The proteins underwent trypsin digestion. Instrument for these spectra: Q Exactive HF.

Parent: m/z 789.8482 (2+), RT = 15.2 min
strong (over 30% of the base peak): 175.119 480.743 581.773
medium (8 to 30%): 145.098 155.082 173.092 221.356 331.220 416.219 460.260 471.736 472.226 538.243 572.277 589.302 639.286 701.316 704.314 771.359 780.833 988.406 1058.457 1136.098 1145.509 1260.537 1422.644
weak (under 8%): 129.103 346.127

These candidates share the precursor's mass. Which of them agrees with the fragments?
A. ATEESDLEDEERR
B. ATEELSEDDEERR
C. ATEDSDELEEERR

Candidate C: ATEDSDELEEERR. In terms of matched b and y ions, the counts are 6 for A, 6 for B and 9 for C.

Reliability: very strong
Fragment annotation:
145.098 → a2
155.082 → b2-H2O
173.092 → b2
175.119 → y1
331.220 → y2
346.127 → int TED
416.219 → y6²⁺
460.260 → y3
471.736 → y7-H2O²⁺
472.226 → y7-NH3²⁺
480.743 → y7²⁺
572.277 → y4-NH3
581.773 → y9²⁺
589.302 → y4
639.286 → y10²⁺
701.316 → y5-NH3
780.833 → precursor-H2O²⁺
1145.509 → y9-NH3
1260.537 → y10-NH3